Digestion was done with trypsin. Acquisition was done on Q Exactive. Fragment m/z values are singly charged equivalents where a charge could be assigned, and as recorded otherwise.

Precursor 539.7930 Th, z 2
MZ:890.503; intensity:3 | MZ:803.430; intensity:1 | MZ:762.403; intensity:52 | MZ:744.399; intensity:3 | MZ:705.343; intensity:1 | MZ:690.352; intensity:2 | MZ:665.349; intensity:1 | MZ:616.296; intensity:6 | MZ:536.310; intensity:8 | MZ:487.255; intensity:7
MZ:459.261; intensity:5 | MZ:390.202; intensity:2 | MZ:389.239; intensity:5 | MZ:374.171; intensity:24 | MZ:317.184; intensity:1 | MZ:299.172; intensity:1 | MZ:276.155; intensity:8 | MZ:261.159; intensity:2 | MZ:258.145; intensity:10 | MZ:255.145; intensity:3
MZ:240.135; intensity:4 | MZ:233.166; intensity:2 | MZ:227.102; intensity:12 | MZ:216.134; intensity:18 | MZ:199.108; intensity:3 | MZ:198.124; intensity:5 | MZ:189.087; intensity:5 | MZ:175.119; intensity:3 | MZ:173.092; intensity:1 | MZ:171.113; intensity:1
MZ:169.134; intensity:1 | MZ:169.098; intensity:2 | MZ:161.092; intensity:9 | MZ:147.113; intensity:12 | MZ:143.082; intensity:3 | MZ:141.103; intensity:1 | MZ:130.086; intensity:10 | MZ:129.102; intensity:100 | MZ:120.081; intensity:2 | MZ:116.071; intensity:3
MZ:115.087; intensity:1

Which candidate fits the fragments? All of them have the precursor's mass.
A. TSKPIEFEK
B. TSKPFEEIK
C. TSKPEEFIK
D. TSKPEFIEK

D
b and y ions matched: 8 for A, 8 for B, 7 for C and 11 for D.

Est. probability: 99%
Marked peaks: F immonium at 120.081 | y(1)-H2O at 129.102 | y(1)-NH3 at 130.086 | y(1) at 147.113 | a(2) at 161.092 | b(2) at 189.087 | b(4)-NH3++ at 199.108 | y(2)-H2O at 258.145 | y(2) at 276.155 | b(3)-H2O at 299.172 | b(3) at 317.184 | PEF internal at 374.171 | y(3) at 389.239 | EFI internal at 390.202 | PEFI internal at 487.255 | y(4) at 536.310 | PEFIE internal at 616.296 | y(5) at 665.349 | b(6) at 690.352 | y(6)-H2O at 744.399 | y(6) at 762.403 | b(7) at 803.430 | y(7) at 890.503